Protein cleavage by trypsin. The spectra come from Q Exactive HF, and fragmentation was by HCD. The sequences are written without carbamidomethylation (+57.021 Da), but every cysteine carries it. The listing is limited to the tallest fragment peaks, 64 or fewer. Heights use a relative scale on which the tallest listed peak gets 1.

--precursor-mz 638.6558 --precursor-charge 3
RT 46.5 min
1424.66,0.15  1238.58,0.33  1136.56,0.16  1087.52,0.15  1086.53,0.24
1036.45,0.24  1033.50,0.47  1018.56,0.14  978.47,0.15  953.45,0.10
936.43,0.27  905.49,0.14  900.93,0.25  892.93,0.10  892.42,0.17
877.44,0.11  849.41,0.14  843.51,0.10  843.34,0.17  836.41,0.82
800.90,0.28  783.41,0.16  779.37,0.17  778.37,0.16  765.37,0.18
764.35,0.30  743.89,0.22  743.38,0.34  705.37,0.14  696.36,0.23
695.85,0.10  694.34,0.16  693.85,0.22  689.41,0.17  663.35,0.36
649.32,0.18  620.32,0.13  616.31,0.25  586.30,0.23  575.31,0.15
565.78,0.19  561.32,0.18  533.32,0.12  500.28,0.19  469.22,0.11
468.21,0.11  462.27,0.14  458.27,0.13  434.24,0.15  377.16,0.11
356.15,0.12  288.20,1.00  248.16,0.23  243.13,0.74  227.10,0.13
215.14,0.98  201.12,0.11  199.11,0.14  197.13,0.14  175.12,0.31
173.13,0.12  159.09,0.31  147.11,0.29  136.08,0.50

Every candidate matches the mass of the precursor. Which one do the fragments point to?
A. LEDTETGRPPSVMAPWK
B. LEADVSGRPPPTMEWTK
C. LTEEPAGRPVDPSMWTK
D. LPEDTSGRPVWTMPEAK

B fits best. Matching b and y ions: 4 for A, 11 for B, 5 for C and 3 for D.

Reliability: 99%
Peak assignments:
- a2, 215.14
- y15²⁺, 836.41
- b2, 243.13
- y13²⁺, 743.38
- immonium W, 159.09
- y1, 147.11
- y14²⁺, 800.90
- y16²⁺, 900.93
- y9, 1086.53
- y2, 248.16
- y12²⁺, 693.85
- y7, 892.42
- y3, 434.24
Probably co-isolated: KGADIMYTGTLDCWRK, charge 3, m/z 638.98; its peaks: b6 616.31, y4 649.32, y5 764.35, b7 779.37, y6 877.44, y9 1136.56